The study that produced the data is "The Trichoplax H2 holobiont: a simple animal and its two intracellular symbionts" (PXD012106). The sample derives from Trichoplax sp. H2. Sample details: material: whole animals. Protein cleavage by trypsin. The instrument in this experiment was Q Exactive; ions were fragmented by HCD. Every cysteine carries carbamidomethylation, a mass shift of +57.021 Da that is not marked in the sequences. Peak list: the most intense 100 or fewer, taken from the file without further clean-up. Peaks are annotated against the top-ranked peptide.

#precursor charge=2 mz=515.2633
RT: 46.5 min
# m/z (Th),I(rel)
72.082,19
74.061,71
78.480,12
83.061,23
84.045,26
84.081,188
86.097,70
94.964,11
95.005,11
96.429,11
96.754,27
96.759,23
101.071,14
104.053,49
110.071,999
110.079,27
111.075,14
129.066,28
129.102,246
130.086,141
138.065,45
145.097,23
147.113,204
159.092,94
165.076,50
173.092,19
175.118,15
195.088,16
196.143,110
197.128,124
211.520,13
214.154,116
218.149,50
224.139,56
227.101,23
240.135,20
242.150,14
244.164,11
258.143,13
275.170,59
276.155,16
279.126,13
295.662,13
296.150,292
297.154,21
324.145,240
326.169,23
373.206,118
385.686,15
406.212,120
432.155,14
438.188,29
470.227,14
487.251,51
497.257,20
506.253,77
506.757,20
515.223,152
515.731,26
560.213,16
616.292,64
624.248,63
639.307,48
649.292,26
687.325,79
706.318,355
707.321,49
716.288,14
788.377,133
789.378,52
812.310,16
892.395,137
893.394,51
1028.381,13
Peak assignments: y1-H2O = 129.102 | y1 = 147.113 | imm(K-NH3) = 84.081 | y1-NH3 = 130.086 | y7 = 788.377 | y3 = 373.206 | a2 = 214.154 | y6 = 687.325 | precursor-H2O^2 = 506.253 | imm(T) = 74.061 | imm(L/I) = 86.097 | y5 = 616.292 | b2-H2O = 224.139 | y7 iso1 = 789.378 | y4 = 487.251 | b6-H2O = 639.307 | imm(E-H2O) = 84.045 | b3-NH3 = 326.169 | precursor-H2O^2 iso1 = 506.757 | y2 = 276.155 | y7-H2O^2 = 385.686 | y4-NH3 = 470.227 | b2 = 242.150 | a1 = 101.071 | y2-H2O = 258.143
Putative IDs:
  QITAENPEK [99%]
Modified residues: none
Calculated monoisotopic mass: 1028.5138 Da
Cleavages seen: 7 of 8
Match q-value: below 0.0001
Measured neutral mass: 1028.512 Da
Stretches of unproven order: Q1-I2
Probable co-eluting peptide: HWGGGEMGAK, 2+, precursor 515.23. Ions: y2 = 218.149 | y3 = 275.170 | b2 = 324.145 | y4 = 406.212 | b4 = 438.188 | b6 = 624.248 | y7 = 649.292 | y8 = 706.318 | b8 = 812.310 | y9 = 892.395